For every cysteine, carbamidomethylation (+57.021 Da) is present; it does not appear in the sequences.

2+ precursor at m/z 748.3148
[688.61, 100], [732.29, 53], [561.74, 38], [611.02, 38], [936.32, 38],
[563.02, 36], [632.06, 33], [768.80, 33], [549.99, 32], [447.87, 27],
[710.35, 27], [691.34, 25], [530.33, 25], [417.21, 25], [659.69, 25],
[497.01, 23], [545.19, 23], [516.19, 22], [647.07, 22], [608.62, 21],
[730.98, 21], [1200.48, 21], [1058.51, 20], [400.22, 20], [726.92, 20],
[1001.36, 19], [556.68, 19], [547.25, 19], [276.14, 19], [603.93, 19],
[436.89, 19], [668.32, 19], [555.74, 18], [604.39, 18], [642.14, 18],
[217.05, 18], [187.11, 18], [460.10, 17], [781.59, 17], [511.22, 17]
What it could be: {"DEEGEGM(ox)SDIELR": "probable"}
Chemical formula: C58H94N16O28S | Mass error: +0.4 ppm | Bonds covered: 5 of 12 | Protein match: Cytochrome P450 (Tery_0181, Q11A02) | Position in protein: 237-249 | Protein's organism: Trichodesmium erythraeum
Explained peaks:
[688.61, 100] <?>, [732.29, 53] <y6>, [561.74, 38] <y10^2>, [611.02, 38] <?>, [936.32, 38] <y8>,
[563.02, 36] <?>, [632.06, 33] <?>, [768.80, 33] <?>, [549.99, 32] <?>, [447.87, 27] <?>,
[710.35, 27] <?>, [691.34, 25] <?>, [530.33, 25] <y4>, [417.21, 25] <y3>, [659.69, 25] <?>,
[497.01, 23] <?>, [545.19, 23] <?>, [516.19, 22] <?>, [647.07, 22] <?>, [608.62, 21] <?>,
[730.98, 21] <?>, [1200.48, 21] <?>, [1058.51, 20] <?>, [400.22, 20] <y3-NH3>, [726.92, 20] <?>,
[1001.36, 19] <?>, [556.68, 19] <?>, [547.25, 19] <?>, [276.14, 19] <?>, [603.93, 19] <?>,
[436.89, 19] <?>, [668.32, 19] <?>, [555.74, 18] <?>, [604.39, 18] <?>, [642.14, 18] <?>,
[217.05, 18] <a2>, [187.11, 18] <?>, [460.10, 17] <?>, [781.59, 17] <?>, [511.22, 17] <?>

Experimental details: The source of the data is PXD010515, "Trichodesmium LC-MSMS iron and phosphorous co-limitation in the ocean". Source species: Trichodesmium erythraeum IMS101. The sample: strain: IMS101. Digested with trypsin. Mass spectrometer: Orbitrap Fusion. Fragment tolerance: 0.5 m/z.